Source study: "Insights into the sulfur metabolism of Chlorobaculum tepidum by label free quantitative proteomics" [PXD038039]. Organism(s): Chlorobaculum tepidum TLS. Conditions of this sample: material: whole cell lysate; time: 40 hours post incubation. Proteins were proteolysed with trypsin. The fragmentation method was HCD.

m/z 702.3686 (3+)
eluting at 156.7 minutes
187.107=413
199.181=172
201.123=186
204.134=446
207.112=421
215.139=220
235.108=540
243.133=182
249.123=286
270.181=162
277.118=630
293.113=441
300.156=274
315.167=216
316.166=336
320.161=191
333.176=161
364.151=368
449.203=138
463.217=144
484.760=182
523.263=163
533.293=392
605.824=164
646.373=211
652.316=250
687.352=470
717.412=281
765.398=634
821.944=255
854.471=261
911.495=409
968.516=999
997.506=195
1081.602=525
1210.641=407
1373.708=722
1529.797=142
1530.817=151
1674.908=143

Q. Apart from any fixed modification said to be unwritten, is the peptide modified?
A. None.

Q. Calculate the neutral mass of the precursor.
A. Mass (neutral) 2104.084 Da, computed as (m/z − 1.00728) × 3.

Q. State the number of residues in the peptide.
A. 20 residues.

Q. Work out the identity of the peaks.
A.
187.107,b2
201.123,internal IS
204.134,y2
207.112,internal SF-CO
215.139,internal EL-CO
235.108,internal SF
243.133,internal EL
249.123,internal FE-CO
270.181,internal LGV
277.118,internal FE
293.113,internal YE
300.156,internal ELG
315.167,y3-H2O
316.166,b3-H2O
320.161,internal GVY
333.176,y3
364.151,internal SFE
449.203,internal GVYE
463.217,b4
484.760,y10 2+
533.293,y5
605.824,y12 2+
646.373,y6
687.352,y13 2+
717.412,y7
765.398,y15 2+
821.944,y16 2+
854.471,y8
911.495,y9
968.516,y10
1081.602,y11
1210.641,y12
1373.708,y13
1529.797,y15

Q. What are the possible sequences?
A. VSFELGVYELGGHAISLEGK (very strong, 99%)

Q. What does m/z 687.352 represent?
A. That's y13 2+ at m/z 687.352, in other words the last 13 residues (YELGGHAISLEGK), charge 2+.

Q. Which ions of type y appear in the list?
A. y2, y3, y5, y6, y7, y8, y9, y10, y11, y12, y13, y15 and y16.

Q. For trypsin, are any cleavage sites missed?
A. Zero.

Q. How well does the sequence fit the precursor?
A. Calc. m/z 702.3686, error 0.0 ppm.